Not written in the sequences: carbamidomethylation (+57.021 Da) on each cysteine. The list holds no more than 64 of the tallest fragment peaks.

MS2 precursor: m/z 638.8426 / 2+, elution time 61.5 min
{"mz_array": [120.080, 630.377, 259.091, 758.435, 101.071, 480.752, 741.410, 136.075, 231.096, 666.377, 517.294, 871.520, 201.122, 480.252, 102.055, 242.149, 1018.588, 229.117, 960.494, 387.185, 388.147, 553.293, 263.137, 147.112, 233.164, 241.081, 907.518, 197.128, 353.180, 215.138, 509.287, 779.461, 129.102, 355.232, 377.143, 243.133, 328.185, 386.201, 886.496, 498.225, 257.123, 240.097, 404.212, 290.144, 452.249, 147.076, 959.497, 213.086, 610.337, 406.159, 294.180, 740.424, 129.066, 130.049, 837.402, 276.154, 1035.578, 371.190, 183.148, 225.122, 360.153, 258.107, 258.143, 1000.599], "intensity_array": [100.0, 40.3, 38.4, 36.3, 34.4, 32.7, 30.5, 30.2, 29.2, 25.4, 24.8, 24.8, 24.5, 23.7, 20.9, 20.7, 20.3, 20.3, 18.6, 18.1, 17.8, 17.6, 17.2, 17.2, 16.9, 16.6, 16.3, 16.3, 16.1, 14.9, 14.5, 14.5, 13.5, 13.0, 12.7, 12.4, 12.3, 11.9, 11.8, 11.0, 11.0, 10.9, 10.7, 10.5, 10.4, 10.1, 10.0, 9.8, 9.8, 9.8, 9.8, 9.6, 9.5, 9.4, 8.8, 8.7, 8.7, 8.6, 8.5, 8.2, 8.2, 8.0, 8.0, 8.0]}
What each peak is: y1 +K at 147.11, y2 +E at 276.15, y3 +Q at 404.21, y4 +L at 517.29, y5 +L at 630.38, y6 +Q at 758.44, y7 +L at 871.52, y8 +F at 1018.59, b2 +EE at 259.09, b3 +F at 406.16, y1-H2O at 129.10, y2-H2O at 258.14, y3-H2O at 386.20, y3-NH3 at 387.19, y6-H2O at 740.42, y6-NH3 at 741.41, b2-H2O at 241.08, b3-H2O at 388.15, a1 at 102.06, a2 at 231.10, int. QE-H2O at 240.10, int. LQ at 242.15, int. QE at 258.11, int. LQE-H2O at 353.18, int. LQL at 355.23, int. LQE at 371.19, imm. Q at 101.07, imm. F at 120.08
Assignment: EEFLQLLQEK
Conf.: almost certain, 99%
PTMs: none | Formula: C58H93N13O19 | Theoretical neutral mass: 1275.6711 Da | Mass error: -0.3 ppm | Bond coverage: 8 of 9 | Measured neutral mass: 1275.671 Da | Order not shown by the fragments: none

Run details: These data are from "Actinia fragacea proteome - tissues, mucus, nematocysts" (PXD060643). This sample is of Actinia fragacea origin. The sample: extract: SDT buffer protein extract, trypsin digest. The sample was digested using trypsin. Measured on Q Exactive HF.